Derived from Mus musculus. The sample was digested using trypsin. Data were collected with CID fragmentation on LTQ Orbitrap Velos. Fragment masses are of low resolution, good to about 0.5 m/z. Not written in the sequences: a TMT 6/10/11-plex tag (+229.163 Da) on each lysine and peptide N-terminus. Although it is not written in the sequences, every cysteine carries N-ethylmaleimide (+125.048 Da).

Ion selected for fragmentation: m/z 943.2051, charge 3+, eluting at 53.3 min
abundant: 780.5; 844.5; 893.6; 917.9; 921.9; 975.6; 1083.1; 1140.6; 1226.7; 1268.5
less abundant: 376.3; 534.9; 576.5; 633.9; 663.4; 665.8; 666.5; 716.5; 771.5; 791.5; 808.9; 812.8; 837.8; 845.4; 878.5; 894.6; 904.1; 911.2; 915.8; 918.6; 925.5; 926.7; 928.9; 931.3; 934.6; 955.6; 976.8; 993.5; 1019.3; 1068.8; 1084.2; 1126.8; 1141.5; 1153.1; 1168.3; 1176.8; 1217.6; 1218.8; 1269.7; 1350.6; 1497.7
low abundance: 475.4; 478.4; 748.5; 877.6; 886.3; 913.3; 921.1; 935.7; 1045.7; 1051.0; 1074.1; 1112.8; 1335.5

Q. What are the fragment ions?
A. y1 376.3 | y2 475.4 | b5^2 478.4 | b6^2 534.9 | y3 576.5 | y4 663.4 | b8^2 665.8 | b9^2 716.5 | b10-H2O^2 771.5 | b10^2 780.5 | y5 791.5 | b11^2 808.9 | b12^2 844.5 | y6 878.5 | b13^2 917.9 | b5 955.6 | b14^2 975.6 | y7 993.5 | b15^2 1019.3 | b6 1068.8 | b16-H2O^2 1074.1 | b16^2 1083.1 | b17^2 1126.8 | y8 1140.6 | y8 M+1 1141.5 | b18-H2O^2 1168.3 | b19-H2O^2 1217.6 | b19^2 1226.7 | y10 1268.5 | y10 M+1 1269.7 | y12 1497.7

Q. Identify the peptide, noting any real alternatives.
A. KVAVVLM[Oxidation]DTQGAFDSQSTVK (99%)

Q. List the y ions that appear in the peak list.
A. y1, y2, y3, y4, y5, y6, y7, y8, y10 and y12.

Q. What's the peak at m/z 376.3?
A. The identity of the m/z 376.3 peak is y1: the last residue (K), charge 1+.

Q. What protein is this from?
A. Atlastin-3 (Atl3, Q91YH5), residues 135 to 154.

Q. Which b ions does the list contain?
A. b5, b6, b8, b9, b10, b11, b12, b13, b14, b15, b16, b17 and b19.